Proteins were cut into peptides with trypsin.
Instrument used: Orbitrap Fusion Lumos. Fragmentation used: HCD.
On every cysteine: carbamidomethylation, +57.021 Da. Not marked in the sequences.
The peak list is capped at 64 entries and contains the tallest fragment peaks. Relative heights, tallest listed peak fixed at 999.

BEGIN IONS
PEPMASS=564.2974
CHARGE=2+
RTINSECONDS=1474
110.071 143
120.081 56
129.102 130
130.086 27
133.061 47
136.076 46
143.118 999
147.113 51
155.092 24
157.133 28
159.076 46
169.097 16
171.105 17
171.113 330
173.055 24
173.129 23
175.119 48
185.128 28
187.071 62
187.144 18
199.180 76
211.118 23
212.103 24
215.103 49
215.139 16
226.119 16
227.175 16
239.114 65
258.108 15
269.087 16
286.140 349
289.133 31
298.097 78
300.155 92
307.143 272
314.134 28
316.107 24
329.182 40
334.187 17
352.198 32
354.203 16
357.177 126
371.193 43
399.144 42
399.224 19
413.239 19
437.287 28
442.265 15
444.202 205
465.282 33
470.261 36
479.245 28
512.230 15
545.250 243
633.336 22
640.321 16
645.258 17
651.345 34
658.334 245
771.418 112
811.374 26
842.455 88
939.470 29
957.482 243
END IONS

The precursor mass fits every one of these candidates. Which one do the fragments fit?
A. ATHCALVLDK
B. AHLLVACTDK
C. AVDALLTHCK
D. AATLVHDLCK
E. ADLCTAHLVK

Option C: AVDALLTHCK. A count of matched b and y ions gives 1 for A, 1 for B, 13 for C, 2 for D and 3 for E.

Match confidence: very strong, 99%
Fragment assignments: y1 at 147.113, y2 at 307.143, y3 at 444.202, y4 at 545.250, y5 at 658.334, y6 at 771.418, y7 at 842.455, y8 at 957.482, y8 2+ at 479.245, b2 at 171.113, b3 at 286.140, b4 at 357.177, b5 at 470.261, y1-H2O at 129.102, y1-NH3 at 130.086, y2-H2O at 289.133, y5-H2O at 640.321, y8-H2O at 939.470, a2 at 143.118, a4 at 329.182, a5 at 442.265, int. AL-CO at 157.133, int. DA-CO at 159.076, int. AL at 185.128, int. DA at 187.071, int. LT-CO at 187.144, int. LL-CO at 199.180, int. TH-CO at 211.118, int. VD at 215.103, int. LT at 215.139, int. LL at 227.175, int. TH at 239.114, int. HC at 298.097, int. DAL at 300.155, int. LTH-H2O at 334.187, int. LTH at 352.198, int. THC at 399.144, int. VDAL at 399.224, int. DALL at 413.239, int. LLTH at 465.282, int. LTHC at 512.230, H immonium at 110.071